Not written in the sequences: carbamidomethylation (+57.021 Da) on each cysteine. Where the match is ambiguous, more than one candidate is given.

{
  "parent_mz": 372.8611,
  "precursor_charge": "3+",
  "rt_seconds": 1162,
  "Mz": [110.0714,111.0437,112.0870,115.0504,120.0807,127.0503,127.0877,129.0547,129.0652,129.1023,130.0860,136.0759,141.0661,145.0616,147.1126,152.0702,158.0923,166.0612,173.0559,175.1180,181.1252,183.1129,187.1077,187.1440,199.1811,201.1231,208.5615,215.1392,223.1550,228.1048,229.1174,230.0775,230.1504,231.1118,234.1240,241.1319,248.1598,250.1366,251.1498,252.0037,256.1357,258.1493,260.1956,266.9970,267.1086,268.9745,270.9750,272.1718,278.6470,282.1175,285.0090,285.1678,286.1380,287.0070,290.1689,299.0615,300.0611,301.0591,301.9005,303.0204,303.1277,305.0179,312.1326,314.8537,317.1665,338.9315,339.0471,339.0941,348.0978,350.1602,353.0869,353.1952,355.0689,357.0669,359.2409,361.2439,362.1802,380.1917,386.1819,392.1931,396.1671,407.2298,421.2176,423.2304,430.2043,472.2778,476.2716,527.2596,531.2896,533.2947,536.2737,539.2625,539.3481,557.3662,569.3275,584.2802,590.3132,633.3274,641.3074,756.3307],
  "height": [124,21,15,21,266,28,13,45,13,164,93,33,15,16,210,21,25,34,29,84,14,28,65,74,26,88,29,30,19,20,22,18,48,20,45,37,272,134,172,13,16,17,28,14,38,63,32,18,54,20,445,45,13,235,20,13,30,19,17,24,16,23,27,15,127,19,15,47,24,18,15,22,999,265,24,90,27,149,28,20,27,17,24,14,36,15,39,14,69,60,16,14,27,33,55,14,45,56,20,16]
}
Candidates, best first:
1) LHEFGGDITK 99%
Elemental formula: C50H77N13O16; Calculated monoisotopic mass: 1115.5611 Da; Precursor error: +0.3 ppm; Neutral mass: 1115.561 Da
Interpreted peaks:
- 110.0714: Imm-H
- 120.0807: Imm-F
- 129.1023: y1-H2O
- 130.0860: y1-NH3
- 147.1126: y1
- 181.1252: y3²⁺
- 223.1550: a2
- 230.0775: int. GGD
- 230.1504: y2-H2O
- 248.1598: y2
- 251.1498: b2
- 286.1380: int. GDI
- 361.2439: y3
- 362.1802: b3-H2O
- 380.1917: b3
- 476.2716: y4
- 527.2596: b4
- 533.2947: y5
- 584.2802: b5
- 590.3132: y6
- 641.3074: b6
- 756.3307: b7

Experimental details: Protease for the digest: trypsin. Fragment spectra were generated by HCD and measured on Q Exactive.